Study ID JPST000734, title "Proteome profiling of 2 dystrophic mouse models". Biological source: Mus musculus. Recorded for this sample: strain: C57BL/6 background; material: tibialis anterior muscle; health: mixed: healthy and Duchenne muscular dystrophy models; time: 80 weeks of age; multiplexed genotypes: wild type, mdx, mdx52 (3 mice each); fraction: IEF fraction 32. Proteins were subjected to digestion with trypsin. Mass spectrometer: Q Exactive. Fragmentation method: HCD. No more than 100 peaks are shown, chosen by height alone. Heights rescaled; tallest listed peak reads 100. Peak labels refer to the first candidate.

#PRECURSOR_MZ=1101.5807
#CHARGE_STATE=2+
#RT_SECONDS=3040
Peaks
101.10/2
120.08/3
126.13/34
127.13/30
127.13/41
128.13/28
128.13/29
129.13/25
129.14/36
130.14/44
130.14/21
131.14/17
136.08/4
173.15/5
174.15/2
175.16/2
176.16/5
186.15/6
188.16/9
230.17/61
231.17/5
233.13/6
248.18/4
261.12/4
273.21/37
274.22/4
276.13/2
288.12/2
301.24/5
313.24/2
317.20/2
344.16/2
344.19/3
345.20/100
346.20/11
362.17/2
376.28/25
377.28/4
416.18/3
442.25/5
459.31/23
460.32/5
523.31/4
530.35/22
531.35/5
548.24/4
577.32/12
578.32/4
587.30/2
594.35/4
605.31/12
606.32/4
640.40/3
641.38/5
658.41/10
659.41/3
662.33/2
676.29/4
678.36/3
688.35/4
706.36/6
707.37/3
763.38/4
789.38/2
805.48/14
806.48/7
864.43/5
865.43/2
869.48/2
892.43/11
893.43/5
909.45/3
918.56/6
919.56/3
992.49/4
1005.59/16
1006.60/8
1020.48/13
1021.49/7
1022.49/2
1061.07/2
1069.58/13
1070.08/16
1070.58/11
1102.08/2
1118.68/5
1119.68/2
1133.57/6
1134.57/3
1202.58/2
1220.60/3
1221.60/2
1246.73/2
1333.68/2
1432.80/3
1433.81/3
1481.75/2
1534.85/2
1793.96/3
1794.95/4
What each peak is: Imm-F 120.08, reporter ion 126.13, reporter ion 127.13, reporter ion 127.13, reporter ion 128.13, reporter ion 128.13, reporter ion 129.13, reporter ion 129.14, reporter ion 130.14, reporter ion 130.14, reporter ion 131.14, Imm-Y 136.08, tag ion 230.17, tag ion isotope 231.17, int. PY-CO 233.13, int. PY 261.12, int. FQ 276.13, int. TGE 288.12, a1 317.20, int. PYT-H2O 344.16, b1 345.20, b1 isotope 346.20, int. PYT 362.17, y1 376.28, y1 isotope 377.28, int. TGEQ 416.18, b2 442.25, y2-CH4SO 459.31, y2-CH4SO isotope 460.32, y2 523.31, y3-CH4SO 530.35, y3-CH4SO isotope 531.35, int. PYTGE 548.24, a3 577.32, a3 isotope 578.32, b3-H2O 587.30, y3 594.35, b3 605.31, b3 isotope 606.32, y4-CH4SO 658.41, y4-CH4SO isotope 659.41, int. PYTGEQ 676.29, a4 678.36, b4-H2O 688.35, b4 706.36, b4 isotope 707.37, b5 763.38, y5-CH4SO 805.48, y5-CH4SO isotope 806.48, a6 864.43, a6 isotope 865.43, y5 869.48, b6 892.43, b6 isotope 893.43, y6-CH4SO 918.56, y6-CH4SO isotope 919.56, a7 992.49, y7-CH4SO 1005.59, y7-CH4SO isotope 1006.60, b7 1020.48, b7 isotope 1021.49, b7 2nd isotope 1022.49, y7 1069.58, y7 isotope 1070.58, y8-CH4SO 1118.68, y8-CH4SO isotope 1119.68, b8 1133.57, b8 isotope 1134.57, b9-H2O 1202.58, b9 1220.60, b9 isotope 1221.60, y9-CH4SO 1246.73, b10 1333.68, y11-CH4SO 1432.80, y11-CH4SO isotope 1433.81, y14-CH4SO 1793.96, y14-CH4SO isotope 1794.95
Sequence: (tmt)-DPYTGEQISLFQAM(ox)K(tmt) (confident, 99%)
Mods: a TMT 6/10/11-plex tag on the N-terminus, oxidation on M14 and a TMT 6/10/11-plex tag on K15 | Formula: C93[13C]8H158N20[15N]2O30S | Precursor error: +1.1 ppm | Intensity explained: 87% | Bond coverage: 13 of 14 | From protein: Plectin (Plec, Q9QXS1) | Position in protein: 2923-2937 | Residues whose order the peaks leave open: F11-Q12